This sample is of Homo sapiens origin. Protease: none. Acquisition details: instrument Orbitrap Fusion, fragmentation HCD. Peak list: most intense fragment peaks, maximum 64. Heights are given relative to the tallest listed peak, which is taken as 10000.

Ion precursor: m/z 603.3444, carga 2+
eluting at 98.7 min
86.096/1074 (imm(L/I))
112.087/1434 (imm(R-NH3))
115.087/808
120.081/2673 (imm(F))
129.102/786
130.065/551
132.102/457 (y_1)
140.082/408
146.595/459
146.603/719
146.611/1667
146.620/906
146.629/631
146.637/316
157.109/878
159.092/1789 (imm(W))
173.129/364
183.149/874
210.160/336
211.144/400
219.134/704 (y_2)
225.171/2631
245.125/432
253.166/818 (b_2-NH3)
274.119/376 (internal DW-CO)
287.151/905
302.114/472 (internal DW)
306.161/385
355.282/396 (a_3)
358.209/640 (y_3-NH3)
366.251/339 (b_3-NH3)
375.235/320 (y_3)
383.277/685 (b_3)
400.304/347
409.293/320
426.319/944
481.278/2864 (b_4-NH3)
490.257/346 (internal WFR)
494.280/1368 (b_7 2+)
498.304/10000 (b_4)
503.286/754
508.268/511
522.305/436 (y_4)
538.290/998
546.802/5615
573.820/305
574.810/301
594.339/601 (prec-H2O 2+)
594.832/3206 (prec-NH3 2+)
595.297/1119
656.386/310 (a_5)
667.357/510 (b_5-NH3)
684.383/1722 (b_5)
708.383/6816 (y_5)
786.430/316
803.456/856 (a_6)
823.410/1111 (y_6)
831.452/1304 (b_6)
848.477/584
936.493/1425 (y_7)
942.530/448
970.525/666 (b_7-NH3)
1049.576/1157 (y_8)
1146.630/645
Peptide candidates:
#1 RLLDWFRSL - confident, 99%
Mods: none; Molecular formula: C57H88N16O13; Monoisotopic mass: 1204.6717 Da; Error: +2.1 ppm; Share of listed intensity explained: 63%; Bond coverage: 8 of 8; Organism: Homo sapiens; Neutral mass: 1204.674 Da